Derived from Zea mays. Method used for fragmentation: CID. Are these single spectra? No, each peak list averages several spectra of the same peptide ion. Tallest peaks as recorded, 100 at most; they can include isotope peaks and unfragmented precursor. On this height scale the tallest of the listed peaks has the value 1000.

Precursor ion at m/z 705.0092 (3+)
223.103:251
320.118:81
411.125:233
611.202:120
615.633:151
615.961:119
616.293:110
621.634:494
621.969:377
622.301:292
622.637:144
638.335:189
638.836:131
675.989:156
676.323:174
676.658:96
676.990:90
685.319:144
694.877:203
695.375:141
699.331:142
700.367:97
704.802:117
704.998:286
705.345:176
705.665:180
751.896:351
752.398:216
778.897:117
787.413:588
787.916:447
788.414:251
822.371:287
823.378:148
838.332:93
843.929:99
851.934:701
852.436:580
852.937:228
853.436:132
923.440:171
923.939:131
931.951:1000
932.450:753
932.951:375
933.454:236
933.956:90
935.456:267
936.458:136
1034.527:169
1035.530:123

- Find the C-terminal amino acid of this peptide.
  Lysine (K)

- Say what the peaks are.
  685.319	y6
822.371	y7
935.456	y8
1034.527	y9
638.335	y11++
694.877	y12++
751.896	y13++
787.413	y14++
851.934	y15++
931.951	y16++
621.634	y16+++
675.989	y17+++
411.125	b3
611.202	b5
838.332	b7
778.897	y14-NH3++
923.440	y16-NH3++
223.103	a2
699.331	p-NH3+++
704.998	p+++
621.969	y16+++ isotope
622.301	y16+++ 2nd isotope
622.637	y16+++ 3rd isotope
638.836	y11++ isotope
676.323	y17+++ isotope
676.658	y17+++ 2nd isotope
676.990	y17+++ 3rd isotope
695.375	y12++ isotope
752.398	y13++ isotope
787.916	y14++ isotope
788.414	y14++ 2nd isotope
823.378	y7 isotope
852.436	y15++ isotope
852.937	y15++ 2nd isotope
853.436	y15++ 3rd isotope
923.939	y16-NH3++ isotope
932.450	y16++ isotope
932.951	y16++ 2nd isotope
933.454	y16++ 3rd isotope
936.458	y8 isotope
1035.530	y9 isotope

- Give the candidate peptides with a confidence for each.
  SYC(cam)EANLQLVIHNSEAHK [near certain]